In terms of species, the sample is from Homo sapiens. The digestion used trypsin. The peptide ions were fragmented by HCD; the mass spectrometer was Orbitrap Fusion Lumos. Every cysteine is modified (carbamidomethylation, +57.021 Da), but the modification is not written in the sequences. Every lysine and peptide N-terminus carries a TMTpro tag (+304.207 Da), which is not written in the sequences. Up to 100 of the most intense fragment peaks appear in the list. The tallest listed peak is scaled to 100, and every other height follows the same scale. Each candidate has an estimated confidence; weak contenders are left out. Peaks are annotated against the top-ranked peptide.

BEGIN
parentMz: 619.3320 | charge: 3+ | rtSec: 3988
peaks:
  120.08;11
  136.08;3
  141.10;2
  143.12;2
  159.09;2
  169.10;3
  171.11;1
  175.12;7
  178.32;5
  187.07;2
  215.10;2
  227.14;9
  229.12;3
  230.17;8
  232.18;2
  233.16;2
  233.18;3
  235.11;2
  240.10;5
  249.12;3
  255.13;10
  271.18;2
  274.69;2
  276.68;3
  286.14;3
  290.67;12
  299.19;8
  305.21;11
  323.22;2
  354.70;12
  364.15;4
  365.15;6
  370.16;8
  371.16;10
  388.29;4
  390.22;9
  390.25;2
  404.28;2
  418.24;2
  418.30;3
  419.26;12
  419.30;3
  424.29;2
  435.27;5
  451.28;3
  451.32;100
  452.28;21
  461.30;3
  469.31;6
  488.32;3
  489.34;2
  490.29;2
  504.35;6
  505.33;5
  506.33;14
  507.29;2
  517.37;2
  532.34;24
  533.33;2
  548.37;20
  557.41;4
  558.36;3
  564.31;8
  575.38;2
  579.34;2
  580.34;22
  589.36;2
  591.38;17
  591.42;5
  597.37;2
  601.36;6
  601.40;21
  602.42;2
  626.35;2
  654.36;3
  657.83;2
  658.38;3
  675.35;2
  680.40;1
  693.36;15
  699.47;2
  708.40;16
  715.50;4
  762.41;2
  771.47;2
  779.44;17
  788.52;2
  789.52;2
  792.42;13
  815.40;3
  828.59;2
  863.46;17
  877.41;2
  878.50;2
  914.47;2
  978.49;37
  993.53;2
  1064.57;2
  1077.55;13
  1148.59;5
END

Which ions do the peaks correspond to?
y(1) +R	175.12
y(3) +FL	435.27
y(4) +E	564.31
y(5) +E	693.36
y(6) +V	792.42
y(7) +A	863.46
y(8) +D	978.49
y(9) +V	1077.55
y(10) +A	1148.59
b(1) +F	452.28
b(2) +Q	580.34
b(3) +Q	708.40
b(4) +A	779.44
b(5) +V	878.50
b(6) +D	993.53
b(7) +A	1064.57
y(2)-NH3	271.18
y(3)-NH3	418.24
y(5)-H2O	675.35
b(4)-NH3	762.41
a(1)	424.29
a(3)	680.40
AVD internal	286.14
Imm-F	120.08
tag ion	305.21

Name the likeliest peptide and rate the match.
FQQAVDAVEEFLR
Confidence: 99%